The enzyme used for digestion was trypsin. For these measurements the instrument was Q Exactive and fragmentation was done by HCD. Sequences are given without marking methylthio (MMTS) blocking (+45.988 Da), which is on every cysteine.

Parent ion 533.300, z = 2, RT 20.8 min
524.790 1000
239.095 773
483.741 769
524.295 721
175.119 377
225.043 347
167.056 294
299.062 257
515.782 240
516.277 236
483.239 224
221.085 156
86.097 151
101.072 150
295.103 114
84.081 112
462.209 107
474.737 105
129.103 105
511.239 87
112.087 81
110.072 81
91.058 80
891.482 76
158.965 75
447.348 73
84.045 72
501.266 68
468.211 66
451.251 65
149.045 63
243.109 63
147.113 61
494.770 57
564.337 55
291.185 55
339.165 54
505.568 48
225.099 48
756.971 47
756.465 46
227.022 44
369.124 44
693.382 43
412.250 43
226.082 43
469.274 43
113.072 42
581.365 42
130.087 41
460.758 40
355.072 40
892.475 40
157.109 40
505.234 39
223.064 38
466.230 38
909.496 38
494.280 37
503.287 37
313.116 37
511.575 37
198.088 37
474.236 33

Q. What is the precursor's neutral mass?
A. 1064.585 Da, found by subtracting 1.00728 from the m/z and multiplying the difference by 2.

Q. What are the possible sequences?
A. QNLEIHRR
ID confidence: strong
Alternative assignments: none

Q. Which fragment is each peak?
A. 175.12: y1 +R | 581.37: y4 +IHR | 291.19: y4(2+) | 412.25: y6(2+) +LE | 469.27: y7(2+) +N | 243.11: b2 +QN | 891.48: b7 | 157.11: y1-H2O | 451.25: y3-NH3 | 564.34: y4-NH3 | 693.38: y5-NH3 | 460.76: y7-NH3(2+) | 225.10: b2-H2O | 226.08: b2-NH3 | 339.17: b3-NH3 | 468.21: b4-NH3 | 101.07: a1 | 524.30: prec-H2O(2+) | 524.79: prec-NH3(2+) | 84.05: immonium E-H2O | 86.10: immonium L/I | 110.07: immonium H | 112.09: immonium R-NH3

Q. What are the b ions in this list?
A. b2 and b7.

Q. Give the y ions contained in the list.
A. y1, y4, y6 and y7.